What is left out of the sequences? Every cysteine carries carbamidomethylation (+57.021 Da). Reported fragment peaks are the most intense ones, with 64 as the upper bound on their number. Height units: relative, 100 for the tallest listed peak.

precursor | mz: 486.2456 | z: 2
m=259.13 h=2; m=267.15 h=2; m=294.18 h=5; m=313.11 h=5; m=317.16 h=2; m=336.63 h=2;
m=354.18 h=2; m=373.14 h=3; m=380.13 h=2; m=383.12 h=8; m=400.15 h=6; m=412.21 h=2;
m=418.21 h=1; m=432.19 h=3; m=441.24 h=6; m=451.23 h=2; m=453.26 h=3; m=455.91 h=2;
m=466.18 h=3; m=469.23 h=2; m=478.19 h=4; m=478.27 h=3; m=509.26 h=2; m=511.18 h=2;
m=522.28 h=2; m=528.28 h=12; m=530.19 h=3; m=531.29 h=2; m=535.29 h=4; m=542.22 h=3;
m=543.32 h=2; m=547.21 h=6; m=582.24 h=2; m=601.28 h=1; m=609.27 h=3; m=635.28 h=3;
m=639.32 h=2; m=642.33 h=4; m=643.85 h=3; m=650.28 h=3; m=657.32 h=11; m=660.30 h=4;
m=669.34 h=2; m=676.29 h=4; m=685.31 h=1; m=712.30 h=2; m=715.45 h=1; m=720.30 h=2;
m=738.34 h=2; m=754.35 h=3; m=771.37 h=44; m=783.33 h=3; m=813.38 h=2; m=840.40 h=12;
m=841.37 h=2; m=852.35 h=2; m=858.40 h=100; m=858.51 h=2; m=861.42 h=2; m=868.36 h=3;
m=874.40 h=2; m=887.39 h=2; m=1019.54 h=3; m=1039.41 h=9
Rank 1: ISNESFFK - 99%
Molecular formula: C45H66N10O14
Calculated mass: 970.4760 Da
Error: +0.7 ppm
Bond coverage: 6 of 7
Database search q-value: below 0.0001
Source protein: SusC-like TonB-dependent receptor (Fjoh_2020, A5FIC3)
Position in protein: 598-605
Species: Flavobacterium johnsoniae
Order not fixed by the main ion series: F7-K8
Labelled peaks: 294.18 is y2, 441.24 is y3, 528.28 is y4, 657.32 is y5, 771.37 is y6, 858.40 is y7, 639.32 is y5-18, 754.35 is y6-17, 840.40 is y7-18, 841.37 is y7-17, 660.30 is b6-18, 478.19 is int(NESF)

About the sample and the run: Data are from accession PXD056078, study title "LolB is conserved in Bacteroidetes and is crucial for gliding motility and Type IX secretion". Sample origin: Flavobacterium johnsoniae. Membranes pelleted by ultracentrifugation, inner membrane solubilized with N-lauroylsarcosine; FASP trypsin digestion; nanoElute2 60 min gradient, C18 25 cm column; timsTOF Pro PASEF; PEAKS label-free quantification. Proteolytic enzyme: trypsin. Source instrument: timsTOF Pro.